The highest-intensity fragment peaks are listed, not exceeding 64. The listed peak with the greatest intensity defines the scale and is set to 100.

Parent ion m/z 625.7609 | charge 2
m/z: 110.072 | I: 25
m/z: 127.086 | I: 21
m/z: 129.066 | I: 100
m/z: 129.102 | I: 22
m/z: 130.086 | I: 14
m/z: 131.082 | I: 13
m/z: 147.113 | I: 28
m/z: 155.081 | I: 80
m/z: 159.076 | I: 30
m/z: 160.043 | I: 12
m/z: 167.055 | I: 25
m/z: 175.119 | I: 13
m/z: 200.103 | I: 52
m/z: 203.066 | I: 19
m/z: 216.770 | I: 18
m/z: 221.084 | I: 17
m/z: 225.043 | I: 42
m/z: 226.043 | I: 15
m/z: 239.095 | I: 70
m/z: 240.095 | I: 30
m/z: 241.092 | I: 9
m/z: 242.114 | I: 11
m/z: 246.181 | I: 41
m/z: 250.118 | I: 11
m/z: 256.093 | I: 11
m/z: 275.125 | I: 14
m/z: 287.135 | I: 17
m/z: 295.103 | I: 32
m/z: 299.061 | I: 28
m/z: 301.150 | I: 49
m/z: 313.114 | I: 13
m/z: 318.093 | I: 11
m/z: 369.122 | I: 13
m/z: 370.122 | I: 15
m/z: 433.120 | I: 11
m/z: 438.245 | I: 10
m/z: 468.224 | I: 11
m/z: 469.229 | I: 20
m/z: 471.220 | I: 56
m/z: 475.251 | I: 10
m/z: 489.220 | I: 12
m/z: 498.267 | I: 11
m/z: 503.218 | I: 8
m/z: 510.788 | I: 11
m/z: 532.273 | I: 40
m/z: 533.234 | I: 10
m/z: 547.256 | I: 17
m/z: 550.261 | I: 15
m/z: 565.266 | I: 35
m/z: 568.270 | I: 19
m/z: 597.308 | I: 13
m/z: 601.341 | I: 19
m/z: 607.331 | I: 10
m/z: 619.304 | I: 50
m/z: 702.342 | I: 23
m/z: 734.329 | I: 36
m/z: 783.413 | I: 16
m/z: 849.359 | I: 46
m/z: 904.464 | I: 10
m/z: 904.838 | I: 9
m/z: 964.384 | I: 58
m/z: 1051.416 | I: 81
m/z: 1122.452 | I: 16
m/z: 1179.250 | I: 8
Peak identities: 129.066 -> b2, 129.102 -> y1-H2O, 130.086 -> y1-NH3, 147.113 -> y1, 200.103 -> b3, 246.181 -> y2, 287.135 -> b4, 301.150 -> y7-H2O++, 318.093 -> int(SDD), 433.120 -> int(SDDD), 475.251 -> y5, 532.273 -> y6, 619.304 -> y7, 734.329 -> y8, 849.359 -> y9, 964.384 -> y10, 1051.416 -> y11, 1122.452 -> y12
ID: GAASDDDSGGGDVK
Chance of being right: 99%
Modified residues: none; Formula: C47H75N15O25; Theoretical neutral mass: 1249.5059 Da; Precursor error: +1.1 ppm; Explained intensity: 42%; Bonds covered: 10 of 13; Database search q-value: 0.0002; Neutral mass: 1249.507 Da

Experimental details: Sample organism: Phaffia rhodozyma. Recorded for this sample: strain: CBS 6938; genotype: wild type; material: cells; time: 12 h culture; extract: K-ε-GG ubiquitin remnant peptide enrichment. Proteins were subjected to digestion with trypsin. Instrument and fragmentation method: Q Exactive HF-X, HCD.